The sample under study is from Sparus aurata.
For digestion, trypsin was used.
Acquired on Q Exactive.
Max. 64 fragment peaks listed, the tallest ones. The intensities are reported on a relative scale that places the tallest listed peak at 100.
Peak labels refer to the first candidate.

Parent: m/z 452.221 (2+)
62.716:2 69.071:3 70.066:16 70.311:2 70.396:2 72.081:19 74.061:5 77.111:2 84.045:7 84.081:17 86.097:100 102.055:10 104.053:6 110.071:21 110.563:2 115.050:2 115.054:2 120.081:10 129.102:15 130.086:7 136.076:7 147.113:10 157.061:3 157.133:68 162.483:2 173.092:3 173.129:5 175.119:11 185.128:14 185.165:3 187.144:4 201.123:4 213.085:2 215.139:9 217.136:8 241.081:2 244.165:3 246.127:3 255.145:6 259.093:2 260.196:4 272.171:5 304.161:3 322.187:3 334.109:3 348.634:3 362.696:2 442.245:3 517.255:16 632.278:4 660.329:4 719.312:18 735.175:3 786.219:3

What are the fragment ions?
175.119 -> y1 +R, 272.171 -> y2 +P, 517.255 -> y4 +MN, 719.312 -> y6 +SD, 185.128 -> b2 +AI, 255.145 -> y2-17, 157.133 -> a2, 244.165 -> a3, 173.129 -> int. IS-28, 201.123 -> int. IS, 334.109 -> int. SDM, 70.066 -> imm P, 86.097 -> imm L/I, 104.053 -> imm M

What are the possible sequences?
AISDMNPR (prob. 95%)

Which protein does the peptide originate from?
Bactericidal permeability-increasing protein (LOC115583869, A0A671Z349), residues 197 to 204.